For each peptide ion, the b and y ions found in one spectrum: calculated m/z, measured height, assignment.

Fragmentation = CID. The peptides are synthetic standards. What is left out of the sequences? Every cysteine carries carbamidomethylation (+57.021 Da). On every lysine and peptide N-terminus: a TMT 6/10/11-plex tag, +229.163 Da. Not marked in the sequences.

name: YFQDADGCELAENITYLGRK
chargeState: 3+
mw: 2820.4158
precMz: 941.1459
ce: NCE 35
mz_array: [1020.025, 969.452, 783.387, 926.993, 966.593, 753.946, 597.364, 898.482, 1315.546, 1077.539, 1215.102, 376.276, 668.361, 854.425, 1193.720, 540.302, 393.234, 865.546, 1026.473, 589.398, 1322.763, 1393.800, 818.467, 1141.568, 1223.581, 697.404, 702.482, 1079.677, 984.507, 1428.630, 1628.710, 1186.504, 661.885, 1499.667, 1506.884, 433.276, 532.377, 1742.753, 1852.979, 483.800, 1635.927, 1855.837]
intensity_array: [10000, 8022, 7676, 6162, 3022, 2791, 2559, 2209, 2094, 1976, 1976, 1744, 1744, 1744, 1628, 1511, 1395, 1395, 1395, 1279, 1279, 1279, 1163, 1163, 1163, 1047, 930, 930, 814, 698, 698, 581, 465, 465, 465, 233, 233, 233, 233, 116, 116, 116]
label: ["y16^2", "b6", "b4", "y14^2", "y6", "y11^2", "y8^2", "y13^2", "b9", "y17^2", "y19^2", "y1", "b3", "b5", "y8", "b2", "b1", "y5", "b7", "y3", "y9", "y10", "y12^2", "y18^2", "b19^2", "y10^2", "y4", "y7", "y15^2", "b10", "b12", "b8", "y9^2", "b11", "y11", "y5^2", "y2", "b13", "y14", "y6^2", "y12", "b14"]

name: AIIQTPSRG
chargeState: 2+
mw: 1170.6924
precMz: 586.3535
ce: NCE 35
mz_array: [756.482, 758.416, 548.837, 871.500, 414.291, 655.434, 301.207, 527.375, 645.331, 416.225, 517.273, 940.567, 853.534, 232.140, 319.172]
intensity_array: [10000, 8398, 7798, 7002, 6699, 6499, 6299, 5400, 3999, 2600, 2300, 1000, 300, 100, 100]
label: ["b5", "y7", "b8^2", "y8", "b2", "b4", "b1", "b3", "y6", "y4", "y5", "b7", "b6", "y2", "y3"]

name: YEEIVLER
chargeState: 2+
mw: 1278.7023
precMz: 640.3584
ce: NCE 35
mz_array: [863.471, 764.403, 1105.598, 651.319, 976.555, 629.398, 522.276, 887.483, 758.441, 393.234, 516.314, 417.246, 304.162]
intensity_array: [10000, 7402, 6499, 5098, 4900, 4099, 3799, 3501, 3301, 1600, 1000, 500, 300]
label: ["b5", "b4", "b7", "b3", "b6", "y5", "b2", "y7", "y6", "b1", "y4", "y3", "y2"]

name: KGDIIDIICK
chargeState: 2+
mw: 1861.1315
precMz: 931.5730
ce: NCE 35
mz_array: [1100.672, 762.474, 759.477, 1103.670, 536.306, 1326.840, 1275.718, 587.428, 1213.756, 877.501, 376.276, 649.390, 872.561, 985.645, 990.586, 663.924, 550.839, 743.939, 1218.697, 1486.870, 607.381, 644.450, 493.326]
intensity_array: [10000, 7202, 6201, 5000, 2200, 2000, 1899, 1801, 1500, 1400, 1300, 1300, 1300, 1000, 1000, 600, 500, 400, 400, 400, 300, 300, 100]
label: ["b6", "y4", "b3", "y7", "y2", "b8", "y9", "b1", "b7", "y5", "y1", "y3", "b4", "b5", "y6", "b8^2", "b6^2", "b9^2", "y8", "b9", "b7^2", "b2", "b5^2"]

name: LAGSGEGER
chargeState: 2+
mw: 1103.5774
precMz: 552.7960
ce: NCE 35
mz_array: [744.409, 361.183, 930.473, 762.338, 343.254, 175.119, 691.301, 414.291, 801.430, 615.366, 547.247, 471.313, 558.345, 274.127, 490.226, 634.279, 304.162, 317.643, 346.154, 381.672]
intensity_array: [10000, 6802, 6602, 5898, 3501, 3301, 2400, 2300, 2000, 1200, 1000, 800, 800, 700, 500, 500, 200, 200, 200, 200]
label: ["b6", "y3", "b8", "y8", "b1", "y1", "y7", "b2", "b7", "b5", "y5", "b3", "b4", "y5^2", "y4", "y6", "y2", "y6^2", "y7^2", "y8^2"]

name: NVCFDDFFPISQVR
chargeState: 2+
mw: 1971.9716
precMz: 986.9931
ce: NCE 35
mz_array: [865.408, 1108.579, 993.552, 699.415, 1274.571, 1127.503, 344.213, 1530.705, 443.282, 603.312, 846.483, 1370.674, 1223.605, 1629.773, 750.381, 1371.624, 1484.708, 489.278, 980.435, 1798.867, 602.362, 1571.740, 1699.799, 497.279]
intensity_array: [10000, 8501, 7700, 5000, 5000, 3000, 2300, 2300, 2100, 2000, 1899, 1600, 1500, 1300, 1200, 1200, 800, 700, 600, 600, 300, 200, 200, 100]
label: ["b5", "y9", "y8", "y6", "b8", "b7", "b1", "y12", "b2", "b3", "y7", "y11", "y10", "y13", "b4", "b9", "b10", "y4", "b6", "b13", "y5", "b11", "b12", "y8^2"]

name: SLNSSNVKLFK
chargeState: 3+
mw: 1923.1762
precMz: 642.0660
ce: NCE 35
mz_array: [497.347, 804.498, 523.344, 701.427, 747.956, 774.961, 690.934, 376.276, 631.361, 546.881, 644.885, 832.436, 931.505, 544.329, 993.686, 430.286, 603.902, 317.202, 718.393, 647.418, 1206.797, 1092.755, 1380.861, 1401.847]
intensity_array: [10000, 9775, 9663, 9663, 9102, 7192, 6182, 5957, 5845, 5059, 4270, 4270, 4045, 3708, 3035, 2698, 2585, 2135, 2023, 450, 337, 225, 112, 112]
label: ["y4^2", "y10^2", "y2", "b9^2", "y9^2", "b10^2", "y8^2", "y1", "b4", "y5^2", "b8^2", "b6", "b7", "b3", "y4", "b2", "y6^2", "b1", "b5", "y7^2", "y6", "y5", "y8", "b9"]

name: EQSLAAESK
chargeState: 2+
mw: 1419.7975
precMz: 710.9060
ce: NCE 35
mz_array: [463.308, 734.425, 663.387, 958.504, 687.387, 758.425, 934.541, 1062.599, 829.462, 574.303, 487.271, 359.213, 376.276, 592.350, 1045.536, 847.509, 332.197]
intensity_array: [10000, 9902, 8901, 8599, 8398, 8101, 5200, 5200, 4700, 4500, 4399, 4299, 4299, 3999, 3999, 3899, 200]
label: ["y2", "y5", "y4", "b7", "b4", "b5", "y7", "y8", "b6", "b3", "b2", "b1", "y1", "y3", "b8", "y6", "y4^2"]

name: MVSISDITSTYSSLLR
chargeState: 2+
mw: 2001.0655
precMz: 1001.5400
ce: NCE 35
mz_array: [862.454, 1140.626, 1342.685, 1542.801, 547.311, 460.279, 1027.542, 361.211, 1641.869, 975.538, 660.395, 1255.653, 926.494, 1455.769, 1076.586, 747.427, 839.462, 738.414, 1827.961, 488.319, 575.351, 628.330, 671.846, 1163.618, 1264.666, 1514.761, 821.438, 1427.729, 1714.877, 401.287, 771.904, 1601.793]
intensity_array: [10000, 8901, 5200, 3899, 3501, 2900, 2800, 2600, 2600, 2100, 1899, 1899, 1700, 1500, 1300, 1200, 900, 700, 700, 500, 400, 400, 400, 400, 300, 300, 200, 200, 200, 100, 100, 100]
label: ["b6", "y10", "y12", "y14", "b3", "b2", "y9", "b1", "y15", "b7", "b4", "y11", "y8", "y13", "b8", "b5", "y7", "y6", "b15", "y4", "y5", "y11^2", "y12^2", "b9", "b10", "b12", "y15^2", "b11", "b14", "y3", "y14^2", "b13"]

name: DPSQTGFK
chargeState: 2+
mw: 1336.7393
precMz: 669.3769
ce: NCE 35
mz_array: [993.557, 345.197, 580.366, 681.413, 376.276, 962.478, 523.344, 657.341, 497.282, 758.388, 529.282, 809.472, 815.410, 896.504, 442.250]
intensity_array: [10000, 6699, 1899, 1600, 1300, 900, 700, 700, 500, 500, 400, 400, 400, 400, 100]
label: ["y7", "b1", "y3", "y4", "y1", "b7", "y2", "b4", "y7^2", "b5", "b3", "y5", "b6", "y6", "b2"]